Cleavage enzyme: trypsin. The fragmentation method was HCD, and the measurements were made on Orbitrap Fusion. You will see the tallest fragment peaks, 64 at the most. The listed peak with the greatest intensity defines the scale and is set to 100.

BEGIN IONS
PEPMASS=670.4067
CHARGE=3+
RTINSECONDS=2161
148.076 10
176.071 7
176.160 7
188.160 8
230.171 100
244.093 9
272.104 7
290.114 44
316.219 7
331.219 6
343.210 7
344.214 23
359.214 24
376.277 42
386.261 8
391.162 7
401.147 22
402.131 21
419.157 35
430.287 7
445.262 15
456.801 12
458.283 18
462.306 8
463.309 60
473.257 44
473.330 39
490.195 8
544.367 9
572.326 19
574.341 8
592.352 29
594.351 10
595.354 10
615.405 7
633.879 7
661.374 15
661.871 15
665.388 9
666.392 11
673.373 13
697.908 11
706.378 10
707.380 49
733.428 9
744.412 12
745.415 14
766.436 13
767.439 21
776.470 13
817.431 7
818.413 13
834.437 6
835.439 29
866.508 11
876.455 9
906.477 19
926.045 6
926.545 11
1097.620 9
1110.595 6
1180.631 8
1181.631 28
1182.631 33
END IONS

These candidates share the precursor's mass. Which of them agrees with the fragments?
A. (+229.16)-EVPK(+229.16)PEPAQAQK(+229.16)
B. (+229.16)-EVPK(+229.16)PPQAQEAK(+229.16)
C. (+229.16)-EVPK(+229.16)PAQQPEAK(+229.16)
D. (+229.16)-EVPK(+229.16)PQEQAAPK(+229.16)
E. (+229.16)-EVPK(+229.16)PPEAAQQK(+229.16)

The answer is D, (+229.16)-EVPK(+229.16)PQEQAAPK(+229.16). b and y ion matches: 6 for A, 6 for B, 6 for C, 12 for D and 6 for E.

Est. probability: 0.99
Annotation: 230.17 = whole tag; 376.28 = y1+; 473.33 = y2+; 359.21 = b1+; 458.28 = b2+; 776.47 = y10++; 456.80 = b4++; 697.91 = b8++; 544.37 = y3+; 733.43 = b9++; 1097.62 = y8+; 430.29 = a2+; 633.88 = b7++; 615.41 = y4+; 331.22 = a1+
Apparently also in the isolation window: (+229.16)-NEVTAMSK(+229.16)/2 at m/z 669.38, with 463.31 = y2+; 473.26 = b2+; 572.33 = b3+; 594.35 = y3+; 665.39 = y4+; 673.37 = b4+; 744.41 = b5+; 766.44 = y5+